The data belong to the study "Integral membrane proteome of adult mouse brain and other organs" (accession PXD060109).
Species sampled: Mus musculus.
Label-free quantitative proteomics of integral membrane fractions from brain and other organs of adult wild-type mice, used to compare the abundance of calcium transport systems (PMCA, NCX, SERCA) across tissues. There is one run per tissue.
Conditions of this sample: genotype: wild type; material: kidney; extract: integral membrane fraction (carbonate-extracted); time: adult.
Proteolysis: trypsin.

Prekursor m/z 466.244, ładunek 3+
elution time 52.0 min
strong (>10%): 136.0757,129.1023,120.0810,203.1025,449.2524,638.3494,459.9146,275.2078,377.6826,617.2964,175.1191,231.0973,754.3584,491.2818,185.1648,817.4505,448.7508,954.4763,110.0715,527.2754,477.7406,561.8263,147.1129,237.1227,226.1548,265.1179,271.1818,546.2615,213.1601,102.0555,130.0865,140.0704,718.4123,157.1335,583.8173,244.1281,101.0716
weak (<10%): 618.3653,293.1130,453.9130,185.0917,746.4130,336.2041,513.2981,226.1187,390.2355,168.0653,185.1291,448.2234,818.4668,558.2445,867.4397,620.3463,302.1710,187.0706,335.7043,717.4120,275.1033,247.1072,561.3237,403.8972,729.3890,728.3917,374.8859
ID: TEIVSLHAQQDR
How sure: very high, 99%
Mods: none | Bond coverage: 8 of 11 | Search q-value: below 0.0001 | Protein's organism: Mus musculus | Observed mass: 1395.710 Da | Residues whose order the peaks leave open: T1-E2, Q9-D11
Matched peaks: 101.0716 is Q immonium, 102.0555 is E immonium, 110.0715 is H immonium, 175.1191 is y1+, 203.1025 is a2+, 231.0973 is b2+, 377.6826 is y6++, 477.7406 is y8++, 527.2754 is y9++, 546.2615 is y4+, 583.8173 is y10++, 617.2964 is y5+, 754.3584 is y6+, 867.4397 is y7+, 954.4763 is y8+